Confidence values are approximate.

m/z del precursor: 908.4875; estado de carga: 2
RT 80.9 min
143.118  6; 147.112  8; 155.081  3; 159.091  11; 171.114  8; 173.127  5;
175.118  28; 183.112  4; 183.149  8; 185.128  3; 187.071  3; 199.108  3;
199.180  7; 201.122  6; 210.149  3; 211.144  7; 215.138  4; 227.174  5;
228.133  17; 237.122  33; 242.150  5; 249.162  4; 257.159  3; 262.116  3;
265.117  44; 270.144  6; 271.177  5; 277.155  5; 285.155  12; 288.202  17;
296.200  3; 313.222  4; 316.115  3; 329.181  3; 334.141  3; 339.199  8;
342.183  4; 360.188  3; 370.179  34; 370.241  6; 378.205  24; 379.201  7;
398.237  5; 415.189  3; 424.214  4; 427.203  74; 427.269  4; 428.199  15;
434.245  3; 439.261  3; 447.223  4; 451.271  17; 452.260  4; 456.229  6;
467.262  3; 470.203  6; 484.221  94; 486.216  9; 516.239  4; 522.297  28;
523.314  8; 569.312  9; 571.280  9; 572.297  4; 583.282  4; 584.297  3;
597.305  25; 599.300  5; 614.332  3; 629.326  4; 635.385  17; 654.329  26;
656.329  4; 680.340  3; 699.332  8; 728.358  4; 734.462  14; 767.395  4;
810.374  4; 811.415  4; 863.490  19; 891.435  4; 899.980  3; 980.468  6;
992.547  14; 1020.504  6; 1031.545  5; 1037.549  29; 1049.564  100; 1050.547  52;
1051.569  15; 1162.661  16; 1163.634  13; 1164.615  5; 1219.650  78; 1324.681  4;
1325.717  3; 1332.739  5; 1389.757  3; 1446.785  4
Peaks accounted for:
m/z 175.118: y1 +R
m/z 288.202: y2 +L
m/z 451.271: y3 +Y
m/z 522.297: y4 +A
m/z 635.385: y5 +I
m/z 734.462: y6 +V
m/z 863.490: y7 +E
m/z 992.547: y8 +E
m/z 1049.564: y9 +G
m/z 1162.661: y10 +L
m/z 1219.650: y11 +G
m/z 1332.739: y12 +L
m/z 1389.757: y13 +G
m/z 1446.785: y14 +G
m/z 370.179: b3 +C(+39.99)LL
m/z 427.203: b4 +G
m/z 484.221: b5 +G
m/z 597.305: b6 +L
m/z 654.329: b7 +G
m/z 271.177: y2-NH3
m/z 434.245: y3-NH3
m/z 1031.545: y9-H2O
m/z 342.183: a3
m/z 456.229: a5
m/z 569.312: a6
m/z 899.980: parent-NH3²⁺
m/z 143.118: LG-CO internal
m/z 171.114: LG internal
m/z 185.128: IA internal
m/z 187.071: GE internal
m/z 199.180: LL-CO internal
m/z 227.174: LL internal
m/z 228.133: LGG internal
m/z 277.155: YL internal
m/z 285.155: GGLG internal
m/z 316.115: GEE internal
Top hit: C(+39.99)LLGGLGLGEEVIAYLR
Confidence: 0.70
Observed mass: 1814.960 Da

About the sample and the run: Organism(s): Homo sapiens. The study compares the proteome of whole ejaculate with the proteomes of seminal plasma and spermatozoa separated from the same ejaculate. The aim is to judge whether ejaculate can serve as a simple specimen for protein markers of male fertility. Semen came from three healthy normozoospermic fertile donors; each fraction was measured by label-free shotgun proteomics with technical replicate injections. Sample details: material: seminal plasma; clinical group: healthy normozoospermic fertile. For digestion, trypsin was used. Mass spectrometer: Q Exactive HF.